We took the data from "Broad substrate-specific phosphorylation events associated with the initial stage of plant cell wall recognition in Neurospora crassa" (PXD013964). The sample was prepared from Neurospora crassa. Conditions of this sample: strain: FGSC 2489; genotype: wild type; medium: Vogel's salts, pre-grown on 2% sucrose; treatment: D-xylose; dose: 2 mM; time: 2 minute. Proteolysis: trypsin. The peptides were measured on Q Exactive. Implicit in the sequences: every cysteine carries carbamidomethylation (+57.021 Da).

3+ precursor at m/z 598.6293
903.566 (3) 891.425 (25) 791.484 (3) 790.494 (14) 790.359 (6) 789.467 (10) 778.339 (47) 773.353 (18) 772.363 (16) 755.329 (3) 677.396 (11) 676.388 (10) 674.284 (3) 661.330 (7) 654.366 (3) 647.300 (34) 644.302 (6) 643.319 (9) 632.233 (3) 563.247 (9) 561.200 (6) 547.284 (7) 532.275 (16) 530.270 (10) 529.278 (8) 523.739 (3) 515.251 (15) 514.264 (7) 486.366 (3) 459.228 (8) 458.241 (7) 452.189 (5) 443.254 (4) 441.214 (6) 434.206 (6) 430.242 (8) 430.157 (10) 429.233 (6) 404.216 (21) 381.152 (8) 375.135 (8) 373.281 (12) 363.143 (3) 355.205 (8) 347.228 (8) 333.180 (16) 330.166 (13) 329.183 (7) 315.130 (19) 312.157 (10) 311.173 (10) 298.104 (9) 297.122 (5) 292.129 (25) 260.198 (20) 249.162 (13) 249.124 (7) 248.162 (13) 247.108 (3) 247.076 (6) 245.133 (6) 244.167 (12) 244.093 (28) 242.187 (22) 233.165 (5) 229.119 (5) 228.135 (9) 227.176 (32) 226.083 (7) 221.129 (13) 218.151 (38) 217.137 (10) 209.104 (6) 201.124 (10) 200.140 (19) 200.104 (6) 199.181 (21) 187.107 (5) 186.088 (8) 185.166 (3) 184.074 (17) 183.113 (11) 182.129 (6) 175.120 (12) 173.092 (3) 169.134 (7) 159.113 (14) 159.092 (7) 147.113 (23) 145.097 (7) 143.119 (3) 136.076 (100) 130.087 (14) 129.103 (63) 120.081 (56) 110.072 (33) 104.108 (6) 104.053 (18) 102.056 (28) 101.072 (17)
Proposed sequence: QVTFANELIMDQADAK
Certainty: high
Competing matches: none
Monoisotopic mass: 1792.8665 Da | Precursor error: -0.3 ppm | Matched intensity: 49% | Cleavages seen: 12 of 15 | Source protein: glutamate--tRNA ligase (NCU08894, Q1K698) | Organism: Neurospora crassa | Precursor neutral mass: 1792.866 Da | Order not fixed by the main ion series: Q1-V2, F4-A5, E7-L8
Peak assignments:
* 101.072 = a1
* 102.056 = immonium E
* 104.053 = immonium M
* 120.081 = immonium F
* 129.103 = y1-H2O
* 130.087 = y1-NH3
* 147.113 = y1
* 200.140 = a2
* 201.124 = y2-NH3
* 218.151 = y2
* 228.135 = b2
* 297.122 = internal ANE-H2O
* 311.173 = b3-H2O
* 312.157 = b3-NH3
* 315.130 = internal ANE
* 329.183 = b3
* 333.180 = y3
* 375.135 = internal MDQ
* 404.216 = y4
* 430.157 = internal DQAD
* 434.206 = internal TFAN
* 458.241 = b4-H2O
* 459.228 = b4-NH3
* 514.264 = y5-H2O
* 515.251 = y5-NH3
* 529.278 = b5-H2O
* 530.270 = b5-NH3
* 532.275 = y5
* 547.284 = b5
* 643.319 = b6-H2O
* 644.302 = b6-NH3
* 647.300 = y6
* 661.330 = b6
* 772.363 = b7-H2O
* 773.353 = b7-NH3
* 778.339 = y7
* 891.425 = y8